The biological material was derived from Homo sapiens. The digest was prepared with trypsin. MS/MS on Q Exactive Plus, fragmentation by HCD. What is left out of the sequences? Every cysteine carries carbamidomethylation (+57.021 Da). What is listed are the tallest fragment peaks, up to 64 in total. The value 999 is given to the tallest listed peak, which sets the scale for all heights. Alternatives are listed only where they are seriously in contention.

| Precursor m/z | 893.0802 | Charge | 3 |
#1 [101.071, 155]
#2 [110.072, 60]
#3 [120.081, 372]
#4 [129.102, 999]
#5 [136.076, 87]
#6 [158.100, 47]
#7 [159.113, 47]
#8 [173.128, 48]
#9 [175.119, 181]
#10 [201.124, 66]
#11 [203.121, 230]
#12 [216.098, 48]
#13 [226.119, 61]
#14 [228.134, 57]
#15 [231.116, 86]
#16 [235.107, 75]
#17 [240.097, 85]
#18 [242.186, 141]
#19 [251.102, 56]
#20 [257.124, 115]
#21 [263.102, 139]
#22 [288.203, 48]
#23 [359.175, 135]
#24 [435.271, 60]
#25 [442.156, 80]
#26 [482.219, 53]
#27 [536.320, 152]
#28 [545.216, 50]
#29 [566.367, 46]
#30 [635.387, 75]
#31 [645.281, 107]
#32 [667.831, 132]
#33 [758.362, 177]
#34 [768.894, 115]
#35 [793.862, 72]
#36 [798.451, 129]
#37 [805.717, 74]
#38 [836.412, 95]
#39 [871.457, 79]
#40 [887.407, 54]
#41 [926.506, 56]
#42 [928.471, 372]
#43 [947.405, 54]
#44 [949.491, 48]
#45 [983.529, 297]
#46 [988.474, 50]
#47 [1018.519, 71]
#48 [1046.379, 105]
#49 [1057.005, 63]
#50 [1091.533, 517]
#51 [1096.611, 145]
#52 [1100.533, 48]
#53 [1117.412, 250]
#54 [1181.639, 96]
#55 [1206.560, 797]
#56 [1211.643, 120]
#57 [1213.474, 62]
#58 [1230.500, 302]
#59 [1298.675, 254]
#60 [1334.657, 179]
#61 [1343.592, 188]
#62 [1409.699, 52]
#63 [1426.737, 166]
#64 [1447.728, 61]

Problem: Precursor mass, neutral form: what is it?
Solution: Evaluating 3 × (m/z − 1.00728) gives 2676.219 Da.

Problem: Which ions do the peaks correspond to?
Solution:
imm(H)	110.072
imm(F)	120.081
imm(Y)	136.076
y1	175.119
internal TN	216.098
a2	235.107
internal LK	242.186
b2	263.102
y3	482.219
y4	645.281
y10++	667.831
y5	758.362
b14++	793.862
y20+++	805.717
y6	871.457
parent-NH3+++	887.407
y7	928.471
y16++	988.474
b9	1046.379
y17++	1057.005
y8	1091.533
y18++	1100.533
b10	1117.412
y9	1206.560
b11-NH3	1213.474
b11	1230.500
y10	1334.657
b12	1343.592
y11	1447.728

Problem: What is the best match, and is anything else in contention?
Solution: FDTNSHNDDALLKN[Deamidated]YGLLYCFR
Estimated confidence: 0.99